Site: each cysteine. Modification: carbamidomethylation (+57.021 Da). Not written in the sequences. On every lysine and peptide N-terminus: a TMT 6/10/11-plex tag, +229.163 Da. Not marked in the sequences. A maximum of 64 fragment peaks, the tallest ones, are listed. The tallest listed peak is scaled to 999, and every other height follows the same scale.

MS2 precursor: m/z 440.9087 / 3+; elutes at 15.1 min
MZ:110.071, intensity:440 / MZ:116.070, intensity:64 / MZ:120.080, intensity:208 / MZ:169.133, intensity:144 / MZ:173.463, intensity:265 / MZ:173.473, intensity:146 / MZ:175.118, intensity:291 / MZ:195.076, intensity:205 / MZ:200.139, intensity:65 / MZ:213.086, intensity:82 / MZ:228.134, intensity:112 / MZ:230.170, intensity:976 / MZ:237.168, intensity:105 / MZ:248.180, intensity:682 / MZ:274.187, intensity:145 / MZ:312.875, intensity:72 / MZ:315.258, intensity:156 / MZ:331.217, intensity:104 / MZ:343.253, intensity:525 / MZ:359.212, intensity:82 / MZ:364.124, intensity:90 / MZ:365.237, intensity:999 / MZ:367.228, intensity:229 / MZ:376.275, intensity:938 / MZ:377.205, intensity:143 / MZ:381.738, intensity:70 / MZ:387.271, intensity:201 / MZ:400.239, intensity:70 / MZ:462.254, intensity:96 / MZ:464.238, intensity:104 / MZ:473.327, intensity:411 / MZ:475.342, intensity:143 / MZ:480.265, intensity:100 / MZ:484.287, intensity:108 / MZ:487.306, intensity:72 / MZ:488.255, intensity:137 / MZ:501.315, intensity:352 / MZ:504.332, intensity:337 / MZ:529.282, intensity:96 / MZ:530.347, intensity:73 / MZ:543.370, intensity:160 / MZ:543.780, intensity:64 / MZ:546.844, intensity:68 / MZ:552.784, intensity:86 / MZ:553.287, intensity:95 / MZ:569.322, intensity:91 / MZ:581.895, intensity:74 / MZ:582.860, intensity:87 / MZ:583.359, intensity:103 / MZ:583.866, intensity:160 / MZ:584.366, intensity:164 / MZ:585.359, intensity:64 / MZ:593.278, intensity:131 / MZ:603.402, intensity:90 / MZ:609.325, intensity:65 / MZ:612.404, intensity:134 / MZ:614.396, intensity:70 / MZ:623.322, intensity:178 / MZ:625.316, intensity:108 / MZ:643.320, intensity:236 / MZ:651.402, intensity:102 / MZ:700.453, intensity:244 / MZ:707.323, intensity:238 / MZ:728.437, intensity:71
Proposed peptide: M(+15.99)SENLNIVR
Confidence: 0.90
Formula: C52[13C]4H98N15[15N]O18S | Error: -2.1 ppm | Matched intensity: 26% | Protein: Aconitate hydratase, mitochondrial (CTHT_0048840, G0SB45) | Taxon: Chaetomium thermophilum | Measured neutral mass: 1319.704 Da | Residues whose order the peaks leave open: none
Peaks accounted for:
mz,ion
175.118,y1
230.170,cleaved tag
274.187,y2
377.205,b1
387.271,y3
400.239,b2-CH4SO
464.238,b2
484.287,y4-NH3
501.315,y4
529.282,b3-CH4SO
593.278,b3
614.396,y5
643.320,b4-CH4SO
707.323,b4
728.437,y6

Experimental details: This one is from Thermochaetoides thermophila. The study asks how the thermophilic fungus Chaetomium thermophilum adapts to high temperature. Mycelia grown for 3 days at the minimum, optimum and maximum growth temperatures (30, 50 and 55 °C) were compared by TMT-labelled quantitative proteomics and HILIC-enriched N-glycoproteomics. Recorded for this sample: strain: CGMCC 3.17990; material: mycelium; medium: CCM medium; time: 3 days growth; temperature: 30, 50 and 55 °C mixed in one TMT set; fraction: 18. The sample was digested using trypsin. The instrument was Q Exactive Plus, and the fragmentation method was HCD.